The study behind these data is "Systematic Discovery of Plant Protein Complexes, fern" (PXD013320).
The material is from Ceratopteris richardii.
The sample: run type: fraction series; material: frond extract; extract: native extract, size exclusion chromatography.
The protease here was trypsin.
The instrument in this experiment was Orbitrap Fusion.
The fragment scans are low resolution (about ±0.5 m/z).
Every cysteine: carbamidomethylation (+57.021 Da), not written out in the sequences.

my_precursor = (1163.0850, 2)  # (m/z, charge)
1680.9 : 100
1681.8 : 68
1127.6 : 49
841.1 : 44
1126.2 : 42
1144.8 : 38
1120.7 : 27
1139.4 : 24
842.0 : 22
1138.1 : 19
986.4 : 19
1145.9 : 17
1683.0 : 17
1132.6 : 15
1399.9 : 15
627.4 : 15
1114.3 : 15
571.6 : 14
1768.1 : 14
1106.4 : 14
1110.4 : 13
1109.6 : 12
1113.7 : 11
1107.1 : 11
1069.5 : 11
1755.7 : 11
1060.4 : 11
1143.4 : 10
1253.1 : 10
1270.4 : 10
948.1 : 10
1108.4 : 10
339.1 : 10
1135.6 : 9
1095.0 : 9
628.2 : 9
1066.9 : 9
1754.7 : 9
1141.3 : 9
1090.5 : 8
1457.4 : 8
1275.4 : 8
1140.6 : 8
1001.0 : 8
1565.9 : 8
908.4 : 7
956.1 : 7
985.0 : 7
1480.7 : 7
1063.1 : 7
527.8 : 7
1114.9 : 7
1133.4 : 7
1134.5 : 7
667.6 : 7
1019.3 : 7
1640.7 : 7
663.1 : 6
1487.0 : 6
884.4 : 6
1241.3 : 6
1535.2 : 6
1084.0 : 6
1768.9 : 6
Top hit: ASQAVTSPPSPQTSTEANPEVVK
Estimated probability: 0.99
Also possible: none
Modified residues: none
Calculated monoisotopic mass: 2324.1496 Da
Explained intensity: 40%
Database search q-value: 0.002
Protein's organism: Ceratopteris richardii
Cleavage: one end was not made by the enzyme
Ions assigned: y5 (571.6), b7-18 (627.4), y6-18 (667.6), y16(2+) (841.1), y19(2+) (985.0), y9 (986.4), y22(2+) (1127.6), y13 (1399.9), y14 (1487.0), y15-18 (1565.9), b17 (1640.7), y16 (1680.9), y16 isotope (1681.8), y17 (1768.1), y17 isotope (1768.9)